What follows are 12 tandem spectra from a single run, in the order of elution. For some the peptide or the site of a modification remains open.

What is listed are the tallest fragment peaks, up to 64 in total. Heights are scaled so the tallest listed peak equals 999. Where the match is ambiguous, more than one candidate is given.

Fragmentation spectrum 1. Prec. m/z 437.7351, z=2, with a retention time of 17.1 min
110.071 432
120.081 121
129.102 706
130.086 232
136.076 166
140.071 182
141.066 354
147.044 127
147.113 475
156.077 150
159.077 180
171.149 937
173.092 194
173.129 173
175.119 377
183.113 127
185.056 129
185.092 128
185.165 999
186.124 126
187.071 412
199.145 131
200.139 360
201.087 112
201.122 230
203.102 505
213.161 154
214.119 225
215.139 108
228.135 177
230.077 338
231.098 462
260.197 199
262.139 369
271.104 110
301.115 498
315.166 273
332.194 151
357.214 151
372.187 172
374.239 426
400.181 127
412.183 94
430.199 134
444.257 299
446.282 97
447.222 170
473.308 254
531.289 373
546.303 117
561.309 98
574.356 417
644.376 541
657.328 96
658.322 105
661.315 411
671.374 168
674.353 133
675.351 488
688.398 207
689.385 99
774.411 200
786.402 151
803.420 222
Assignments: no ion series assigned
Peptide call: not identified
Measured neutral mass: 873.456 Da

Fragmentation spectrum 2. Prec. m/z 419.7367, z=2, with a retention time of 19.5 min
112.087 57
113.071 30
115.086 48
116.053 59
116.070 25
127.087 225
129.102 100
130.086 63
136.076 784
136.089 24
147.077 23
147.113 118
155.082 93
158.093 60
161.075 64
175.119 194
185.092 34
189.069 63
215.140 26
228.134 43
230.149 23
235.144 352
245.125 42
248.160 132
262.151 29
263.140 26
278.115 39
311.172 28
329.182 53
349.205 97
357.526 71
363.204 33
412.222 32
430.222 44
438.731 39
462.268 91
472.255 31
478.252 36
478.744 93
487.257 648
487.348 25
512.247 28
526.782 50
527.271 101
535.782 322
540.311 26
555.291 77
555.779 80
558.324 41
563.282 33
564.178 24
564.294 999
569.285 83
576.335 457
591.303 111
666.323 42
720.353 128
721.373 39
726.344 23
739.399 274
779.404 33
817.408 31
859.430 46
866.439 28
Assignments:
147.113  y1
248.160  y2
349.205  y3
576.335  y6
739.399  y7
263.140  b2
591.303  b6
129.102  y1-H2O
130.086  y1-NH3
230.149  y2-H2O
558.324  y6-H2O
245.125  b2-H2O
472.255  b5-H2O
235.144  a2
228.134  int. GGL
278.115  int. YGG
329.182  int. GGLT
136.076  imm(Y)
Peptide call: VYGGLTTK (80%)
Measured neutral mass: 837.459 Da

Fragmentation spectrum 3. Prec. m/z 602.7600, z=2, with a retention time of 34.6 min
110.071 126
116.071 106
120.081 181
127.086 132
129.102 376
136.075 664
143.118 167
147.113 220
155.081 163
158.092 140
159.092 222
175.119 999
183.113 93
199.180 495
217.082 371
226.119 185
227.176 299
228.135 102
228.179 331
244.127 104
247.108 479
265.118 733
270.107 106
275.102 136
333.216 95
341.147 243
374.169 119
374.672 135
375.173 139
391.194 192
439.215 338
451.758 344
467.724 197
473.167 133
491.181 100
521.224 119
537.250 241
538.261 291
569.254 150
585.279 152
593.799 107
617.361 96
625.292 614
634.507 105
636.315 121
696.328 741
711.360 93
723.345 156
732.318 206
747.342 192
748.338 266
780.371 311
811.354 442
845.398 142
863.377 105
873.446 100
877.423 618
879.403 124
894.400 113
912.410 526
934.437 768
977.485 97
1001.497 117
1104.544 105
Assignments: no ion series assigned
Peptide call: no peptide assigned
Measured neutral mass: 1203.505 Da

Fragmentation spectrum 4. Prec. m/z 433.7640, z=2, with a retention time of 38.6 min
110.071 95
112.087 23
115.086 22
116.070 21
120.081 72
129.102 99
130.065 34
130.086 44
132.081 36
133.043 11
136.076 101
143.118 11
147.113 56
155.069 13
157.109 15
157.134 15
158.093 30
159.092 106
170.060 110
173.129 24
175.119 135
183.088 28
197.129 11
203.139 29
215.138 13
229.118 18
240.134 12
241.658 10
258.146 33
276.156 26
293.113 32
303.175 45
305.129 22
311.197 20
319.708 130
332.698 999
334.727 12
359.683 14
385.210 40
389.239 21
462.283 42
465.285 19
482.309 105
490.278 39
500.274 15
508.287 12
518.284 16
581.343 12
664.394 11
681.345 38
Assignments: no ion series assigned
Peptide call: unassigned
Measured neutral mass: 865.513 Da

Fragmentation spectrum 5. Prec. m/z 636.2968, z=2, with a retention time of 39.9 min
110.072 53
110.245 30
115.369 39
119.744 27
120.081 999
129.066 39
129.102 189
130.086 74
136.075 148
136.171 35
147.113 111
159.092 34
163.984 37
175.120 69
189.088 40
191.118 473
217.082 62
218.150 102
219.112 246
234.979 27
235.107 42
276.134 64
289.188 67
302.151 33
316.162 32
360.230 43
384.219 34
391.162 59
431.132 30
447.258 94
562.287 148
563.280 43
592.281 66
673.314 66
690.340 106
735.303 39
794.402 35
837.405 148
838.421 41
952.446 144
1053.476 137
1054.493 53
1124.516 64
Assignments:
175.120  y1
837.405  y6
1053.476  y8
1124.516  y9
219.112  b2
191.118  a2
189.088  int. SE-CO
217.082  int. SE
120.081  imm(F)
Peptide call: FASEM[Oxidation]KQC[Carbamidomethyl]VR (75%)
Measured neutral mass: 1270.579 Da

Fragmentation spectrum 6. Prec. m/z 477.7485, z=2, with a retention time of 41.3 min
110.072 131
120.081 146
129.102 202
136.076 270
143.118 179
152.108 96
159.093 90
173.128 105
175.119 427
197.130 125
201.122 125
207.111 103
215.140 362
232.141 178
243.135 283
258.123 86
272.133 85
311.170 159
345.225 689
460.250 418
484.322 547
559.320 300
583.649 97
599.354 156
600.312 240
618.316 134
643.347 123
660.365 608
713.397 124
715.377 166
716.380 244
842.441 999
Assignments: no ion series assigned
Peptide call: not identified
Measured neutral mass: 953.482 Da

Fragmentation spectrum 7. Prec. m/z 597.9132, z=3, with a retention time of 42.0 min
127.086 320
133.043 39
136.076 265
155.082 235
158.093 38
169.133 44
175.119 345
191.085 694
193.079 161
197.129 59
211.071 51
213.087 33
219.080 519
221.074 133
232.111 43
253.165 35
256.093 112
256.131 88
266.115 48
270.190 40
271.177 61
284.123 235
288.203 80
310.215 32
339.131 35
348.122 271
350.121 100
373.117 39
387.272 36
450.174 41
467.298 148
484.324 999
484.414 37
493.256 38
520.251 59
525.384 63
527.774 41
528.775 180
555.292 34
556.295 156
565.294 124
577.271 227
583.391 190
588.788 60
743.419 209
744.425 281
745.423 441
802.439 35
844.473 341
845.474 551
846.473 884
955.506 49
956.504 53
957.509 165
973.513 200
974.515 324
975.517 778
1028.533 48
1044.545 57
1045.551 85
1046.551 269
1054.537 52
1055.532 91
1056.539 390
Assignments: no ion series assigned
Peptide call: unidentified
Measured neutral mass: 1790.718 Da

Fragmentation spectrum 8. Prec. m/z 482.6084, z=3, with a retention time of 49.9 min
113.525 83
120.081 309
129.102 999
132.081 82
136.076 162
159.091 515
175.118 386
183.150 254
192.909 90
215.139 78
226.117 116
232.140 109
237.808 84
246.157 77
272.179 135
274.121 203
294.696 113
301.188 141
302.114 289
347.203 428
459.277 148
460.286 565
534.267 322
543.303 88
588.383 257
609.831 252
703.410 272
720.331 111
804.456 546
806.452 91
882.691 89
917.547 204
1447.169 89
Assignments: no ion series assigned
Peptide call: unknown
Measured neutral mass: 1444.803 Da

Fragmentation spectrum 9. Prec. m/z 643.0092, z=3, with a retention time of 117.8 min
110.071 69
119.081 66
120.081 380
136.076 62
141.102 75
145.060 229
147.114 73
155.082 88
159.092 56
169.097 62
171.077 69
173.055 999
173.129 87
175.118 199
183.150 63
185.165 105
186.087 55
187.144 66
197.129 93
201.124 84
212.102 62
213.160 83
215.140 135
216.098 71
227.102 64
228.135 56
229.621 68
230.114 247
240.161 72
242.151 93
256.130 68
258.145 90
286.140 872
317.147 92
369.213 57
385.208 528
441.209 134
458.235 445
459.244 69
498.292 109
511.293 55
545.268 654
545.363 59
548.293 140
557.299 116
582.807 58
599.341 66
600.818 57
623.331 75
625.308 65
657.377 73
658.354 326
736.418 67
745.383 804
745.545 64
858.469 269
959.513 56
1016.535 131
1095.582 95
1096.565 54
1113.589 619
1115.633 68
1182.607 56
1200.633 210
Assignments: no ion series assigned
Peptide call: no confident match
Measured neutral mass: 1926.006 Da

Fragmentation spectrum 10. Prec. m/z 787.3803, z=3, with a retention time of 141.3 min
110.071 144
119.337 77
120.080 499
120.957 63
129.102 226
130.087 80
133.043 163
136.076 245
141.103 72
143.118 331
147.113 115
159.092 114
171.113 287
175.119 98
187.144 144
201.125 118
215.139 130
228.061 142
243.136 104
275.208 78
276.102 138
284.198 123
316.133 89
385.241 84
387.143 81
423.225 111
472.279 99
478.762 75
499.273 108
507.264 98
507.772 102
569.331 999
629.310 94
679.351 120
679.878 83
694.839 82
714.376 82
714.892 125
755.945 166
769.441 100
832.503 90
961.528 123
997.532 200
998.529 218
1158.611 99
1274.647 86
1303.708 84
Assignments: no ion series assigned
Peptide call: no peptide assigned
Measured neutral mass: 2359.119 Da
Several fragments fit a peptide of similar m/z: AVLTIDEKGTEAAGAM[Oxidation]FLEAIPMSIPPEVK/4 at m/z 786.91, with y1 147.113, b2 171.113, b3 284.198, y4 472.279, y5 569.331, y7 769.441, y9 997.532

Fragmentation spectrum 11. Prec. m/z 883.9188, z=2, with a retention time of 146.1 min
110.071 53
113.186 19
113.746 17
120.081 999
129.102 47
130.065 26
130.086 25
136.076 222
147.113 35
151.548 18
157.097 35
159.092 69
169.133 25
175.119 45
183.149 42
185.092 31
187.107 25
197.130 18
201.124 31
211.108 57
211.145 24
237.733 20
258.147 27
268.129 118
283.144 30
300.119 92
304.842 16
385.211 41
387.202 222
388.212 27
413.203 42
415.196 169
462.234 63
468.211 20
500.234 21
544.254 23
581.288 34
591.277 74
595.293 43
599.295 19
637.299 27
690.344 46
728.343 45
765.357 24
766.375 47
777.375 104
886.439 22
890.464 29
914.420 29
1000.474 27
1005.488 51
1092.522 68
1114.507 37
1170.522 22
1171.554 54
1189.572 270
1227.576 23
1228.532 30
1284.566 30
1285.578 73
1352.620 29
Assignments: no ion series assigned
Peptide call: unknown
Measured neutral mass: 1765.823 Da

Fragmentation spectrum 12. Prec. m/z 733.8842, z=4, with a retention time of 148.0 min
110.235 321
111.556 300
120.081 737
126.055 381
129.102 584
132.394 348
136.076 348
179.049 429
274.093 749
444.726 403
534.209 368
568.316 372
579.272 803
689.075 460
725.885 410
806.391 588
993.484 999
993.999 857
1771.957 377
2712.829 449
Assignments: no ion series assigned
Peptide call: unassigned
Measured neutral mass: 2931.508 Da

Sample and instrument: The sample is from Homo sapiens. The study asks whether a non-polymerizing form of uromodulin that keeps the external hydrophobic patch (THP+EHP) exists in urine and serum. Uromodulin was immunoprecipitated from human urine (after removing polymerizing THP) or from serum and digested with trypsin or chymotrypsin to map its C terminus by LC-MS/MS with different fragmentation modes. Experimental condition: material: urine; method: Orbitrap Exploris 480, FAIMS 3 compensation voltages, 180 min gradient. The proteins were cleaved with trypsin. Fragment ions were generated by HCD.